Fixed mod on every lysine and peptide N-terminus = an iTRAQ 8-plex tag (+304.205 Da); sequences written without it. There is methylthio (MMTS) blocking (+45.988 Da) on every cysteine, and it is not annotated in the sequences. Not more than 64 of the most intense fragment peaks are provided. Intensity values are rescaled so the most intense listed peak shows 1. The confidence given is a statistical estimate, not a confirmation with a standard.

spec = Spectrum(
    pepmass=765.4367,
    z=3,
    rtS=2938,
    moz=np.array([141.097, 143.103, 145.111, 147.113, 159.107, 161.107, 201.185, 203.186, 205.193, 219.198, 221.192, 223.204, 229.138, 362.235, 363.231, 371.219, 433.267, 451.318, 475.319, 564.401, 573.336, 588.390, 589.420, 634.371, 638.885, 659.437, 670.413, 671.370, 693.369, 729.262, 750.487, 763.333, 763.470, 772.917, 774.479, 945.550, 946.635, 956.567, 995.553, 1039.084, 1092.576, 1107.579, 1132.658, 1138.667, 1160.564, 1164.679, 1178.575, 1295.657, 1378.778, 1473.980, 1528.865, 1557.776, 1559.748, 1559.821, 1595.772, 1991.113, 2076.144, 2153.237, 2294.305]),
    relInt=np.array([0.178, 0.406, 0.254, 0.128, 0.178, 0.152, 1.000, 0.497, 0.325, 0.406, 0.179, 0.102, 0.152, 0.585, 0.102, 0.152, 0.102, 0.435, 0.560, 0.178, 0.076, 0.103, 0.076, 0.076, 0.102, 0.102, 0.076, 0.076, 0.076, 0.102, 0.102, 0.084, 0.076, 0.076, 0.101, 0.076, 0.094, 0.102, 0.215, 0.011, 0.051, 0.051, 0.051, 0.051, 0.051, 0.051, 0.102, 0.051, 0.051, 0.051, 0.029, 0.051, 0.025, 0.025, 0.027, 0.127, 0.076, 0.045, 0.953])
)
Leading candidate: GILADEDSSRPVWLK, 99%
Protein: Fatty acid synthase (FASN, P49327)
Residues: 1430-1444
Order not fixed by the main ion series: L3-A4, E6-D7, S8-V12
Annotation: 362.235 -> b1; 451.318 -> y1; 475.319 -> b2; 564.401 -> y2; 638.885 -> y8++; 659.437 -> b4; 750.487 -> y3; 772.917 -> b12++; 774.479 -> b5; 2294.305 -> precursor

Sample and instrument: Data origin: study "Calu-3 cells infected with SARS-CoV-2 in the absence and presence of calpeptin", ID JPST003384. Sample species: Homo sapiens. Sample conditions: strain: Calu-3; material: cells. Proteins were cut into peptides with trypsin. Instrument of acquisition: TripleTOF 5600.